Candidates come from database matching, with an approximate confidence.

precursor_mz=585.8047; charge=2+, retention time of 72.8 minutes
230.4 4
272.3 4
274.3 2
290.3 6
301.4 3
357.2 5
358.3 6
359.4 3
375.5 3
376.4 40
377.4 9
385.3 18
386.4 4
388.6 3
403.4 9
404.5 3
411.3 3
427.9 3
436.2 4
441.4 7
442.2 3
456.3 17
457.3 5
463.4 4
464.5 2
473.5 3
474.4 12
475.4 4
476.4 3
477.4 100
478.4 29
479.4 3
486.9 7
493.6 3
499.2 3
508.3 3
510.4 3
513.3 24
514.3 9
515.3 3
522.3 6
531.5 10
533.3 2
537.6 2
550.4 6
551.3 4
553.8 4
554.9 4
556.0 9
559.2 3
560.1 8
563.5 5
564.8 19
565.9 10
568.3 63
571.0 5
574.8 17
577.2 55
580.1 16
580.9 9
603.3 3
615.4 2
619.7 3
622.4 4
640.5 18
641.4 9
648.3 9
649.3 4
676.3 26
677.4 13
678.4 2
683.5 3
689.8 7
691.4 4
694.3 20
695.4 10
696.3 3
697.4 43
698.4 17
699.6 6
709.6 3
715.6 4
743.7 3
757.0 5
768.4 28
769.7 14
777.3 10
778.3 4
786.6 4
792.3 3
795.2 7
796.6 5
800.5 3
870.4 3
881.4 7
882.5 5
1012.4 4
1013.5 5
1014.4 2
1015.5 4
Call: EC(+57.02)IAGYTK(+229.16)
Est. probability: 0.99
Not ruled out: none close
Mods: carbamidomethylation on C2 and a TMT 6/10/11-plex tag on K8; Formula: C48[13C]4H84N11[15N]O16S; Precursor mass error: -0.4 ppm; Intensity explained: 57%; Backbone bonds with an ion: 6 of 7; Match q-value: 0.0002; Taxon: Mus musculus; Precursor neutral mass: 1169.595 Da; Order not shown by the fragments: E1-C2
Fragment ions:
477.4,y2
577.2,precursor-H2O²⁺
697.4,y4
376.4,y1
478.4,y2 13C
768.4,y5
676.3,b6-H2O
513.3,b5-H2O
694.3,b6
385.3,b3-H2O
640.5,y3
698.4,y4 13C
456.3,b4-H2O
677.4,b6-H2O 13C
474.4,b4
777.3,b7-H2O
695.4,b6 13C
531.5,b5
641.4,y3 13C
514.3,b5-H2O 13C
403.4,b3
377.4,y1 13C
290.3,b2
457.3,b4-H2O 13C
778.3,b7-H2O 13C
386.4,b3-H2O 13C
475.4,b4 13C
404.5,b3 13C

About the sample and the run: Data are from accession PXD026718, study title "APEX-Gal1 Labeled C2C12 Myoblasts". Taxon: Mus musculus. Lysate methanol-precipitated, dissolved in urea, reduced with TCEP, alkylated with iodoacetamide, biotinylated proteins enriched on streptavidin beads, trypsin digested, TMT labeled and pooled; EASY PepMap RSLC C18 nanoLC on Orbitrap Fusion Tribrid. Experimental condition: strain: C2C12; material: myoblast cells; treatment: APEX-galectin-1 proximity labeling; extract: streptavidin enrichment of biotinylated proteins. Protease used: trypsin. The spectra come from Orbitrap Fusion, and fragmentation was by CID. Fragment tolerance: 0.5 m/z.